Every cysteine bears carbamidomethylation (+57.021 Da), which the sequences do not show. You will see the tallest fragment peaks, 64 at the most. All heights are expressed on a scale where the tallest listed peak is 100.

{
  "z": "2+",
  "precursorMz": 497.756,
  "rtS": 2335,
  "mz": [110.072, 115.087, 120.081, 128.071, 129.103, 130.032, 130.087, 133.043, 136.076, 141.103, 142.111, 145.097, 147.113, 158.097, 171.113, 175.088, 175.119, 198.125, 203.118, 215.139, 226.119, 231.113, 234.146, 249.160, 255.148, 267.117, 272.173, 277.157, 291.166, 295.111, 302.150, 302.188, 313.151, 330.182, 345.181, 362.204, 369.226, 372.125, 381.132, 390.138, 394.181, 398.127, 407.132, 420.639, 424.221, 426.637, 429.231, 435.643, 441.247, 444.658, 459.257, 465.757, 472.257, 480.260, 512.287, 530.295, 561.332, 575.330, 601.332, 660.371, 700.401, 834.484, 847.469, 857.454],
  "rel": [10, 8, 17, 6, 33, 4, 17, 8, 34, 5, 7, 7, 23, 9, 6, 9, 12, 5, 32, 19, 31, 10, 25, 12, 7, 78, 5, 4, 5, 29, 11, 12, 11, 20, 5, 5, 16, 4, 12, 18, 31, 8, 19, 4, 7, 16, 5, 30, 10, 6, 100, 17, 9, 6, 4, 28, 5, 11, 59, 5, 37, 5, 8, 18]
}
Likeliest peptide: M[Oxidation]FVAAPQSK
Confidence: high
Lower-ranked matches: none
Modified residues: oxidation on M1 | Formula: C44H71N11O13S | Monoisotopic mass: 993.4954 Da | Explained intensity: 60% | Backbone bonds with an ion: 8 of 8 | Residues the ladder does not order: none
Annotation:
imm(F): 120.081
y1-H2O: 129.103
y1-NH3: 130.087
y1: 147.113
int. VA: 171.113
int. PQ-CO: 198.125
int. PQ: 226.119
b2-CH4SO: 231.113
y2: 234.146
a2: 267.117
b2: 295.111
int. PQS: 313.151
b3-CH4SO: 330.182
y3-NH3: 345.181
y3: 362.204
b3: 394.181
y4-H2O: 441.247
y4: 459.257
prec-CH4SO^2: 465.757
b5-CH4SO: 472.257
y5-H2O: 512.287
y5: 530.295
y6: 601.332
y7: 700.401
y8: 847.469

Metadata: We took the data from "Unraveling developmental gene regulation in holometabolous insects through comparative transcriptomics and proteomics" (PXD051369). This sample is of Bombyx mori origin. Sample details: material: whole animal; time: pupa, day 3 post-pupation; stage: pupa. The enzyme used for digestion was trypsin. The spectra come from Orbitrap Exploris 480, and fragmentation was by HCD.